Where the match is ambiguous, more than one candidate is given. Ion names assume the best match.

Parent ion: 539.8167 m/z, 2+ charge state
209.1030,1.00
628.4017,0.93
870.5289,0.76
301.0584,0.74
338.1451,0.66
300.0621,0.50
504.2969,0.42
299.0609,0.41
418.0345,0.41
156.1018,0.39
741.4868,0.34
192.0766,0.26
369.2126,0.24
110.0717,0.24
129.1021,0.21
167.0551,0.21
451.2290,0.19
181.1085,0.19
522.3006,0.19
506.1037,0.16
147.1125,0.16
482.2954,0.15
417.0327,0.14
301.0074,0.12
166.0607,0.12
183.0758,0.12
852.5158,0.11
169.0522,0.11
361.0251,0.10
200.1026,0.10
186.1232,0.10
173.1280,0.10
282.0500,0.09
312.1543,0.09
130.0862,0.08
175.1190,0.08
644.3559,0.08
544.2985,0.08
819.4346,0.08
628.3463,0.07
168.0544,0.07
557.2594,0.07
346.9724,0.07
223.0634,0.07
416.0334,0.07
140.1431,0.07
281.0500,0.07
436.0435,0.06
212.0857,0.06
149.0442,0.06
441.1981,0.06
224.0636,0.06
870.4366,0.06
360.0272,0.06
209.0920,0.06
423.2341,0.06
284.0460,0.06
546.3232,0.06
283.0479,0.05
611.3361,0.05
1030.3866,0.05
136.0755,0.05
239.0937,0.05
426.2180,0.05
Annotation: y_1 +K at 147.1125, y_5 at 628.4017, y_7 +LE at 870.5289, b_2 +HA at 209.1030, b_4 +LE at 451.2290, b_7 +PAK(lac) at 819.4346, y_1-18 at 129.1021, y_1-17 at 130.0862, y_7-18 at 852.5158, a_2 at 181.1085, a_4 at 423.2341, int PAK(lac) at 369.2126, int PAK(lac)I at 482.2954, H immonium at 110.0717
Putative peptide: HALEPAK(lac)IK [65%] or HAELPAK(lac)IK [20%] or something else [15%]
The peaks leave doubt about the order of one residue pair.

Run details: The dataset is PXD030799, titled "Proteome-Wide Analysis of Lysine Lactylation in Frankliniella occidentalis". The sample under study is from Frankliniella sp. BIOUG14947-G11. Whole thrips ground in liquid nitrogen, urea lysis, TCA precipitation, trypsin digestion, anti-L-lactyllysine antibody immunoaffinity enrichment; nanoLC reversed-phase C18, 60 min gradient, Orbitrap data-dependent MS/MS (HCD). The sample: material: whole insect; extract: anti-lactyllysine immunoaffinity enrichment. The enzyme used for digestion was trypsin. Instrument and fragmentation method: Q Exactive HF, HCD.